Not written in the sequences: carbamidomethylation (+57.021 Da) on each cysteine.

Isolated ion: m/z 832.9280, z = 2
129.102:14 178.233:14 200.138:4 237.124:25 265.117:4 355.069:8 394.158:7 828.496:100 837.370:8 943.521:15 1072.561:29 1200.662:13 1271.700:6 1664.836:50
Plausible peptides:
* TYEAKEDPGVLSVTR [90%]
Modified residues: none
Elemental formula: C72H117N19O26
Monoisotopic mass: 1663.8417 Da
Mass error: -0.2 ppm
Share of listed intensity explained: 71%
Bond coverage: 6 of 14
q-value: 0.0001
Protein match: Transaldolase (LOC113508324, A0A7E5X3X2)
Location: 204-218
Taxon: Trichoplusia ni
Fragment ions: 828.496 y8 | 943.521 y9 | 1072.561 y10 | 1200.662 y11 | 1271.700 y12 | 265.117 b2 | 394.158 b3 | 837.370 b7 | 237.124 a2 | 200.138 int(AK)

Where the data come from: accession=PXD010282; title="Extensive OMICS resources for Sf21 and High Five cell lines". The study covers Spodoptera frugiperda and Trichoplusia ni. The peptides come from proteins digested with trypsin. Multiply charged fragments may be listed at their singly charged m/z, since the data were charge-deconvoluted.